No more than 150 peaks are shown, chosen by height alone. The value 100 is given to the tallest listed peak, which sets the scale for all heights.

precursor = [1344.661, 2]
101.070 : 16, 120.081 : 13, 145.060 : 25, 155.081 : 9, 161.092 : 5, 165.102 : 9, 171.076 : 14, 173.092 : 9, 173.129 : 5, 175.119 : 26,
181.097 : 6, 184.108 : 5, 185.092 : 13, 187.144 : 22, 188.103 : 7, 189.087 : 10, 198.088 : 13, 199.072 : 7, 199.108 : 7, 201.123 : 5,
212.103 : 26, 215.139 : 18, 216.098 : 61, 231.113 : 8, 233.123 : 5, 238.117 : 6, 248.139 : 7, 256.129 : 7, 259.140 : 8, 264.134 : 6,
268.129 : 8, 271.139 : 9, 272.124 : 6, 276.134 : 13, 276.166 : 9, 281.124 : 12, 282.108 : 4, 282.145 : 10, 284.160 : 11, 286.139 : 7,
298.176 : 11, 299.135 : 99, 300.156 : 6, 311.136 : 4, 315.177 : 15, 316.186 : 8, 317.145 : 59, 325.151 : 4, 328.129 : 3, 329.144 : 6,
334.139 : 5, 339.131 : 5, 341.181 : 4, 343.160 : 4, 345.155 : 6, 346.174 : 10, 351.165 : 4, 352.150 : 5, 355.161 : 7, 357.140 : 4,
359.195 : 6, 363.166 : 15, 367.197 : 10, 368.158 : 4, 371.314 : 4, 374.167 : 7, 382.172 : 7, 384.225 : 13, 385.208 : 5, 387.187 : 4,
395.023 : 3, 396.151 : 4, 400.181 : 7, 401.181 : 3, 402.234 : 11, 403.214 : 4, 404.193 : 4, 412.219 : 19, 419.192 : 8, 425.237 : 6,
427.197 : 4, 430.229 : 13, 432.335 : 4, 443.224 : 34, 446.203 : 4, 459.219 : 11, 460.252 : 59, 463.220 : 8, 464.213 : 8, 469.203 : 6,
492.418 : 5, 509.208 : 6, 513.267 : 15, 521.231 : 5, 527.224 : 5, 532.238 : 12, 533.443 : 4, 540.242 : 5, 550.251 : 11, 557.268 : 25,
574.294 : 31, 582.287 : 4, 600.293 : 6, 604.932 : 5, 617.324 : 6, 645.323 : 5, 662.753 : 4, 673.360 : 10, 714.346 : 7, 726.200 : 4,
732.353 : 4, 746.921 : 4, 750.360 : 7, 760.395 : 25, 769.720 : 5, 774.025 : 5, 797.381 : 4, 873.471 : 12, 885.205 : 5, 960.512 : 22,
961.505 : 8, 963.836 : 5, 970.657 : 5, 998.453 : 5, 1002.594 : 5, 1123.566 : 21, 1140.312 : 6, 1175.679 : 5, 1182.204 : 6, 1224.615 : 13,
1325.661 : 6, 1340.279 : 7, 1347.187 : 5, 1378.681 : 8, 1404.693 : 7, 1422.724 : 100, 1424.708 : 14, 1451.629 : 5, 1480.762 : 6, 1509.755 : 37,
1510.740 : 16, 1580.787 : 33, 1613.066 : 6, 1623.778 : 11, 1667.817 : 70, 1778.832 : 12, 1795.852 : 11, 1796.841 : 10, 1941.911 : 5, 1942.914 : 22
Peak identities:
ion	m/z
y(1) +R	175.119
y(2) +T	276.166
y(4) +PS	460.252
y(5) +N	574.294
y(6) +V	673.360
y(7) +S	760.395
y(8) +L	873.471
y(9) +S	960.512
y(10) +Y	1123.566
y(11) +T	1224.615
y(12) +T	1325.661
y(13) +P	1422.724
y(14) +S	1509.755
y(15) +A	1580.787
y(16) +S	1667.817
y(17) +Q	1795.852
b(2) +SG	145.060
b(3) +A	216.098
b(4) +T	317.145
b(5) +I	430.229
y(2)-NH3	259.140
y(3)-NH3	346.174
y(4)-NH3	443.224
y(5)-NH3	557.268
y(13)-H2O	1404.693
y(17)-NH3	1778.832
b(3)-H2O	198.088
b(4)-H2O	299.135
b(5)-H2O	412.219
b(6)-H2O	513.267
b(7)-H2O	600.293
a(3)	188.103
a(5)	402.234
int AT-H2O	155.081
int TS-CO	161.092
int TS-H2O	171.076
int AT	173.092
int SL-CO	173.129
int PT-H2O	181.097
int NP-CO	184.108
int SP	185.092
int TI-CO	187.144
int TS	189.087
int PT	199.108
int SL	201.123
int NP	212.103
int TI	215.139
int ASP-H2O	238.117
int QF-CO	248.139
int ASP	256.129
int SPT-H2O	268.129
int QF	276.134
int PTT-H2O	282.145
int SPT	286.139
int TIT-H2O	298.176
int PTT	300.156
int TIT	316.186
int TYS-H2O	334.139
int SASP	343.160
int SQF-H2O	345.155
int TYS	352.150
int SQF	363.166
int QSAS	374.167
int SPTT	387.187
int NPST	400.181
int QFQ	404.193
int PTTY	463.220
int TSQF	464.213
int PTTYS	550.251
imm(Q)	101.070
imm(F)	120.081
int NPST 13C	401.181
y(17) 13C	1796.841
Best match: SGATITSQFQSASPTTYSLSVNPSTR 99%
Modified residues: none | Share of listed intensity explained: 72% | Bond coverage: 20 of 25 | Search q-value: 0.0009 | Precursor neutral mass: 2687.307 Da | Order not shown by the fragments: S1-G2, T6-F9, P23-S24

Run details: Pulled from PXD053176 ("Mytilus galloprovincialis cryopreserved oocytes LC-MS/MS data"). The origin of the sample is Mytilus galloprovincialis. Sample details: material: oocytes; multiplexed conditions: seawater control, DMSO 1.5 M, ethylene glycol 1.5 M, each cryoprotectant with flash freezing or monitored slow freezing; fraction: 4. Digestion enzyme: trypsin. MS instrument: LTQ Orbitrap Elite.